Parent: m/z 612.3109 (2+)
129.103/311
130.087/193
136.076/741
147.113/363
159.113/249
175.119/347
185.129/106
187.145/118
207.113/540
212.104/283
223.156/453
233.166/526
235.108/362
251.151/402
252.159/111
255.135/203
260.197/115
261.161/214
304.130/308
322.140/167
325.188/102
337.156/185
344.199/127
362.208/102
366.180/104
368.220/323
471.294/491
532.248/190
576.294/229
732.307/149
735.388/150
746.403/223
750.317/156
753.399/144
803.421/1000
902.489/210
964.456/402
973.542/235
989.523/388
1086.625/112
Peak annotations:
- 175.12: y1
- 576.29: y5
- 746.40: y7
- 803.42: y8
- 902.49: y9
- 989.52: y10
- 235.11: b2
- 322.14: b3
- 304.13: b3-H2O
- 207.11: a2
- 185.13: internal IA
- 136.08: imm. Y
Possible sequences:
- AYSVGGLGC[Carbamidomethyl]IAR: 90%
Mods: carbamidomethylation on C9
Molecular formula: C52H86N16O16S
Intensity explained: 42%
Cleavages seen: 6 of 11
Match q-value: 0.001
Neutral mass: 1222.607 Da

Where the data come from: The sample originates from Bombyx mori. Sample conditions: material: whole animal; time: pupa, day 3 post-pupation; stage: pupa. Proteolysis: trypsin. Instrument = Orbitrap Exploris 480; fragmentation = HCD.